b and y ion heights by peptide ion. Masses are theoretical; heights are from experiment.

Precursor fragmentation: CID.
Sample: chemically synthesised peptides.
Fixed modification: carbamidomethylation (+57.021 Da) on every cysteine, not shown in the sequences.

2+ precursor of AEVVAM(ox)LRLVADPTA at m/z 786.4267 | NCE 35
288.155 19% <y3>
300.155 2% <b3>
399.224 3% <b4>
403.182 18% <y4>
470.261 2% <b5>
474.219 33% <y5>
478.282 1% <y9²⁺>
500.286 2% <b9²⁺>
549.821 3% <b10²⁺>
573.288 5% <y6>
585.339 6% <b11²⁺>
587.318 1% <y11²⁺>
617.296 4% <b6>
642.853 9% <b12²⁺>
686.372 10% <y7>
686.387 10% <y13²⁺>
691.379 10% <b13²⁺>
730.380 11% <b7>
741.903 100% <b14²⁺>
842.473 8% <y8>
886.482 9% <b8>
955.557 5% <y9>
999.566 8% <b9>
1098.634 100% <b10>
1102.593 5% <y10>
1169.671 43% <b11>
1173.630 4% <y11>
1272.698 2% <y12>
1284.698 50% <b12>
1371.766 1% <y13>

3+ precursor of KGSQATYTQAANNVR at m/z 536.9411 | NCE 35
175.119 4% <y1>
186.124 1% <b2>
201.111 1% <b4²⁺>
251.640 1% <y4²⁺>
273.156 1% <b3>
274.187 9% <y2>
287.153 6% <b6²⁺>
287.159 6% <y5²⁺>
322.677 9% <y6²⁺>
386.707 9% <y7²⁺>
388.230 9% <y3>
401.214 2% <b4>
419.209 20% <b8²⁺>
437.230 9% <y8²⁺>
472.251 4% <b5>
483.238 21% <b9²⁺>
502.273 46% <y4>
518.757 100% <b10²⁺>
518.762 100% <y9²⁺>
554.275 30% <b11²⁺>
573.299 67% <b6>
573.310 67% <y5>
604.805 1% <y11²⁺>
611.297 8% <b12²⁺>
644.347 48% <y6>
668.318 18% <b13²⁺>
668.834 18% <y12²⁺>
712.350 1% <y13²⁺>
717.852 23% <b14²⁺>
736.362 16% <b7>
740.861 1% <y14²⁺>
772.406 10% <y7>
837.410 10% <b8>
873.454 1% <y8>
965.469 7% <b9>
1036.506 3% <b10>
1036.517 3% <y9>
1107.543 1% <b11>
1208.602 1% <y11>

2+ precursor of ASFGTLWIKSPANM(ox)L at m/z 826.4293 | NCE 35
279.137 4% <y2>
306.145 1% <b3>
363.166 1% <b4>
393.180 5% <y3>
445.244 1% <y8²⁺>
464.214 3% <b5>
464.217 3% <y4>
538.284 1% <y9²⁺>
561.270 44% <y5>
577.298 12% <b6>
594.824 1% <b11²⁺>
594.826 1% <y10²⁺>
630.343 2% <b12²⁺>
645.350 5% <y11²⁺>
648.302 47% <y6>
673.860 4% <y12²⁺>
687.364 3% <b13²⁺>
747.395 12% <y13²⁺>
760.882 30% <b14²⁺>
763.377 28% <b7>
776.397 100% <y7>
790.911 1% <y14²⁺>
876.461 40% <b8>
889.481 78% <y8>
1004.556 19% <b9>
1075.560 87% <y9>
1091.588 49% <b10>
1188.641 18% <b11>
1188.645 18% <y10>
1259.678 12% <b12>
1289.692 3% <y11>
1346.714 2% <y12>
1373.721 12% <b13>
1493.782 1% <y13>